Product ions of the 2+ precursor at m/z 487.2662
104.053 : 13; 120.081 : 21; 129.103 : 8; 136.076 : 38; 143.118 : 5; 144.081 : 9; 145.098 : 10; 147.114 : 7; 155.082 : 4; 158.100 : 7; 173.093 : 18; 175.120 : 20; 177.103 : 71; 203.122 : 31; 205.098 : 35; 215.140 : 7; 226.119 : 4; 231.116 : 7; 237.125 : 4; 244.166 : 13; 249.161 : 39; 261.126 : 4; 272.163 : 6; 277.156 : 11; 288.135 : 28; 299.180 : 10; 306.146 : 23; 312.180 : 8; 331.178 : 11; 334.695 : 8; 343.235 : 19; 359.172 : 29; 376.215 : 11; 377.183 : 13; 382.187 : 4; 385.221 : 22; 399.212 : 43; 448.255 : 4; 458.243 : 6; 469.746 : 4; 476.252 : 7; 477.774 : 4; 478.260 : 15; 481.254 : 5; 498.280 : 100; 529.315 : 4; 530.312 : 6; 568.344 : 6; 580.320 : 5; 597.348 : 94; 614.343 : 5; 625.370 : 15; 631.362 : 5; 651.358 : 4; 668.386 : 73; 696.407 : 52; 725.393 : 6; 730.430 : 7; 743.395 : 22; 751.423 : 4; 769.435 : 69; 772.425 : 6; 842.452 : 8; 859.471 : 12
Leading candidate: GFTAVVSHR [high]
Modifications: none
Chemical formula: C43H68N14O12
Share of listed intensity explained: 66%
Bond coverage: 7 of 8
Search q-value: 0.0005
Specificity: one end was not made by the enzyme
Residues whose order the peaks leave open: G1-F2
Peak assignments: immonium F (120.081), int. TA-CO (145.098), int. TA-H2O (155.082), int. TA (173.093), y(1) (175.120), a(2) (177.103), b(2) (205.098), int. TAV (272.163), b(3)-H2O (288.135), y(5)^2 (299.180), b(3) (306.146), y(2) (312.180), y(6)^2 (334.695), b(4)-H2O (359.172), y(7)-H2O^2 (376.215), b(4) (377.183), y(3)-NH3 (382.187), y(7)^2 (385.221), y(3) (399.212), a(5) (448.255), b(5)-H2O (458.243), b(5) (476.252), precursor-H2O^2 (478.260), y(4)-NH3 (481.254), y(4) (498.280), y(5)-NH3 (580.320), y(5) (597.348), y(6)-NH3 (651.358), y(6) (668.386), y(7)-H2O (751.423), y(7) (769.435)

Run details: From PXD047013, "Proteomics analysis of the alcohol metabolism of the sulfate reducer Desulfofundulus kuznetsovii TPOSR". Species sampled: Desulfofundulus sp. TPOSR. Sample conditions: strain: TPOSR (DSM 110707); genome: GCF_011393055.1; material: cells; treatment: lactate (20 mM) as electron donor; time: mid-exponential phase. Protein cleavage by trypsin. Setup: Orbitrap Exploris 480, HCD.